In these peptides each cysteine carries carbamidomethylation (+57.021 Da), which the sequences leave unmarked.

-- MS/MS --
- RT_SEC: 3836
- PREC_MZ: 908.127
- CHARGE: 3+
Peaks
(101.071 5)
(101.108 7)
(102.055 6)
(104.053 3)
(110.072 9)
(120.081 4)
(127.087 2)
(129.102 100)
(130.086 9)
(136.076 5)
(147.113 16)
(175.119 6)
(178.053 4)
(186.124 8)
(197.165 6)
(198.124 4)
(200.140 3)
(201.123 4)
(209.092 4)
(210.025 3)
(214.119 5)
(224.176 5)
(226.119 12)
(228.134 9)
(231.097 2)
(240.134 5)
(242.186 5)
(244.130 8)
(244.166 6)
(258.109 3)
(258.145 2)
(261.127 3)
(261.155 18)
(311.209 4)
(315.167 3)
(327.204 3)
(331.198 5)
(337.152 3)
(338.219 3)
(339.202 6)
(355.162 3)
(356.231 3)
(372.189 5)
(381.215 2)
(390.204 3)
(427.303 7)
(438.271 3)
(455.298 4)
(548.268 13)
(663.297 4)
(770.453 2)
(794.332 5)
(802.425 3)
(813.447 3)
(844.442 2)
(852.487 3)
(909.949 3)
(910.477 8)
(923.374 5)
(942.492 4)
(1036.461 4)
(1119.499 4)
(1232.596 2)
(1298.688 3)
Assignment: KLNVTEQEKIDKLM(ox)IEMDGTENK
P(correct): 99%
Cleavages seen: 15 of 22 | Protein match: Alpha-enolase (ENO1, P06733) | Protein's organism: Homo sapiens | Stretches of unproven order: K1-L2, T5-Q7, K9-D11, K12-L13, G19-T20
Peak identities: 129.102 -> y(1)-H2O; 261.155 -> y(2); 147.113 -> y(1); 548.268 -> y(5); 130.086 -> y(1)-NH3; 244.130 -> y(2)-NH3; 101.108 -> a(1); 427.303 -> a(4); 339.202 -> b(3)-NH3; 102.055 -> Imm-E; 224.176 -> b(2)-H2O; 794.332 -> y(7); 923.374 -> y(8); 242.186 -> b(2); 372.189 -> y(3)-H2O; 101.071 -> Imm-Q; 455.298 -> b(4); 942.492 -> b(8); 663.297 -> y(6); 1036.461 -> y(9); 1119.499 -> y(10)-CH4SO; 356.231 -> b(3); 338.219 -> b(3)-H2O; 390.204 -> y(3); 104.053 -> Imm-M; 438.271 -> b(4)-NH3; 813.447 -> b(7); 327.204 -> int. LNV; 315.167 -> int. NVT; 1298.688 -> b(11); 1232.596 -> y(21)-NH3^2+; 770.453 -> b(13)^2+

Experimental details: Sampled organism(s): Homo sapiens. The peptides come from proteins digested with trypsin. The peptide ions were fragmented by HCD.